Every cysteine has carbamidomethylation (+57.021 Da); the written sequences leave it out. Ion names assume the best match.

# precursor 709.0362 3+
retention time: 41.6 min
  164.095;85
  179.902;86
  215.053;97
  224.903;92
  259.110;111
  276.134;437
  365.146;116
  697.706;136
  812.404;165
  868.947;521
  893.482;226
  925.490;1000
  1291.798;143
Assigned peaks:
259.110 → b2-NH3+
276.134 → b2+
812.404 → y13++
868.947 → y14++
925.490 → y15++
Interpretation: FQILM[+31.9898]YRPLYFFGVGNK
Probability: 30%

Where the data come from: The sample material stems from Ferrimicrobium acidiphilum DSM 19497. Experimental condition: strain: DSM 19497; material: cells. Digestion of the proteins employed trypsin. Which instrument and fragmentation? Orbitrap Fusion and HCD.